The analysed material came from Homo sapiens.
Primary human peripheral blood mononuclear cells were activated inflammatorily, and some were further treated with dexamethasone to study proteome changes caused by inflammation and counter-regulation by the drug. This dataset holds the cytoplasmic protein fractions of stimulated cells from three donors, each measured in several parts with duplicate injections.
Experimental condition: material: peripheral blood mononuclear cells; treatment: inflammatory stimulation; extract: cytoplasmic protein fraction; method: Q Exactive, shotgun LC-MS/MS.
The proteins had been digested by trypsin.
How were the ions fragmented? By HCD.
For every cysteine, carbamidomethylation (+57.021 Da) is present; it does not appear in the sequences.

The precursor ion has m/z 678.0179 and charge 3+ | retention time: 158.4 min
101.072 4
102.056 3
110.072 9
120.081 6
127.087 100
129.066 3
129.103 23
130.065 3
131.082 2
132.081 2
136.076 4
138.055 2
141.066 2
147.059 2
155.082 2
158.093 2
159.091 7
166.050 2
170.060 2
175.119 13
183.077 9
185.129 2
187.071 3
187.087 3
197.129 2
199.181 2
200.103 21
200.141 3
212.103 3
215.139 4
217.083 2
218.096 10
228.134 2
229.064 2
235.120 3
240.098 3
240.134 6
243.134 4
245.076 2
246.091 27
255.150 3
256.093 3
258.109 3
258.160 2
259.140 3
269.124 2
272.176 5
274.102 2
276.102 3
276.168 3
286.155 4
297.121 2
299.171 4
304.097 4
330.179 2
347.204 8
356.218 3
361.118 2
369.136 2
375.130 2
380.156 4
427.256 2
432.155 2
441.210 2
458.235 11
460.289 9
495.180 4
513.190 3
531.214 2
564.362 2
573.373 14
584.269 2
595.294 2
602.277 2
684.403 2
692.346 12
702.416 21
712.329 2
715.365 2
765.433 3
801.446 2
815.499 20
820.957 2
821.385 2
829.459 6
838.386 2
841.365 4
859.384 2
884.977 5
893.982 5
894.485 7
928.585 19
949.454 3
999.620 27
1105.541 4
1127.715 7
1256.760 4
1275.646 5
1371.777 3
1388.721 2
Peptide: (carb)-AMEGAGTDEKALIEILATR 99%
Modifications: carbamylation on the N-terminus
Elemental formula: C85H146N24O31S
Mass error: +0.6 ppm
Matched intensity: 41%
Bond coverage: 16 of 18
Protein match: Annexin A6 (ANXA6, P08133)
Position in protein: 447-465
Precursor neutral mass: 2031.032 Da
Marked peaks:
* 175.119 = y1
* 276.168 = y2
* 347.204 = y3
* 460.289 = y4
* 573.373 = y5
* 702.416 = y6
* 815.499 = y7
* 928.585 = y8
* 999.620 = y9
* 1127.715 = y10
* 564.362 = y10^2+
* 1256.760 = y11
* 1371.777 = y12
* 765.433 = y14^2+
* 829.459 = y16^2+
* 893.982 = y17^2+
* 246.091 = b2
* 375.130 = b3
* 432.155 = b4
* 158.093 = y1-NH3
* 259.140 = y2-NH3
* 330.179 = y3-NH3
* 684.403 = y6-H2O
* 884.977 = y17-H2O^2+
* 218.096 = a2
* 240.098 = internal-EGA-H2O
* 256.093 = internal-GTD-H2O
* 258.109 = internal-EGA
* 274.102 = internal-GTD
* 356.218 = internal-LIE
* 427.256 = internal-ALIE
* 102.056 = immonium E
* 894.485 = y17^2+ M+1